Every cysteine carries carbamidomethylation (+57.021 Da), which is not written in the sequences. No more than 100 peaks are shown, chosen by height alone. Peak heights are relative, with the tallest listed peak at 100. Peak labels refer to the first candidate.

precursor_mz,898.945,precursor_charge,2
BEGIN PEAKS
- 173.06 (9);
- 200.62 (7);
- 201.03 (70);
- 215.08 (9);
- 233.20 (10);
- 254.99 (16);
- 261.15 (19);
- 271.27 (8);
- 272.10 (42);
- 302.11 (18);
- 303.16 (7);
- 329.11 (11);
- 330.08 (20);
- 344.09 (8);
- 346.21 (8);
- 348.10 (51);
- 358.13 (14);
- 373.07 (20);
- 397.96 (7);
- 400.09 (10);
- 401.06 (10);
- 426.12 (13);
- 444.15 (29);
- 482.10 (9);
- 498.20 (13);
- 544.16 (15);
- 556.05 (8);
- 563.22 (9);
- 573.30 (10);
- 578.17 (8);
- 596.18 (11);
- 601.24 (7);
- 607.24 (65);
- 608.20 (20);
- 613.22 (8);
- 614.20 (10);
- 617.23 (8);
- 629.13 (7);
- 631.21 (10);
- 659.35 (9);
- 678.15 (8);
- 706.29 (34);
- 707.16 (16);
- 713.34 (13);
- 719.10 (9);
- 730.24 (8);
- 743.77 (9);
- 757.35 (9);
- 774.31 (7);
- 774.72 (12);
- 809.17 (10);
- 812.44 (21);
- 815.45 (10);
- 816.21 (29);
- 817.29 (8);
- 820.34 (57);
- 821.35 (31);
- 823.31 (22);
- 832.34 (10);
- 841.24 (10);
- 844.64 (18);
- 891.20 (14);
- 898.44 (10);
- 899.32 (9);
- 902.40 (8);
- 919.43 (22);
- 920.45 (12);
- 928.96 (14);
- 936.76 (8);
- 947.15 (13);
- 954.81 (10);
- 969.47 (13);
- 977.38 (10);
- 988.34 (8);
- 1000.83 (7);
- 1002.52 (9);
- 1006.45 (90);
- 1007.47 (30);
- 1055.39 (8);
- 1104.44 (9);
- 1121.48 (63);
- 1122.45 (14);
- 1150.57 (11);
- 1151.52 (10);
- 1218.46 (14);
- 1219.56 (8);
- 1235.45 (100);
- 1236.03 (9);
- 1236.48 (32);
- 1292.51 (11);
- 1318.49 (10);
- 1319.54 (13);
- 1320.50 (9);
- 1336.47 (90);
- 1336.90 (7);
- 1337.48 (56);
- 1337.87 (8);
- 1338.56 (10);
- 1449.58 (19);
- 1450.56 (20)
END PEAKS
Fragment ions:
272.10	y2
373.07	y3
444.15	y4
607.24	y5
706.29	y6
820.34	y7
919.43	y8
1006.45	y9
1121.48	y10
1235.45	y11
1336.47	y12
1449.58	y13
201.03	b2
348.10	b3
977.38	b9
426.12	y4-H2O
902.40	y8-NH3
1104.44	y10-NH3
1218.46	y11-NH3
1319.54	y12-NH3
330.08	b3-H2O
544.16	b5-H2O
774.31	b7-NH3
173.06	a2
608.20	y5 isotope
707.16	y6 isotope
821.35	y7 isotope
920.45	y8 isotope
1007.47	y9 isotope
1122.45	y10 isotope
1219.56	y11-NH3 isotope
1320.50	y12-NH3 isotope
1450.56	y13 isotope
Likeliest peptide: EAFLTNDSVNVYATPR, 0.99
PTMs: none | Intensity explained: 57% | Cleavages seen: 13 of 15 | Organism: Trichodesmium erythraeum | Measured neutral mass: 1795.875 Da | Order not fixed by the main ion series: E1-A2, P15-R16

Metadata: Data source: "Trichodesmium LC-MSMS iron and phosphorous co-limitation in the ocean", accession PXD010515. The sample was obtained from Trichodesmium erythraeum IMS101. Recorded for this sample: strain: IMS101. Proteins were proteolysed with trypsin. Instrument used: Orbitrap Fusion. Fragment m/z values are accurate only to about 0.5.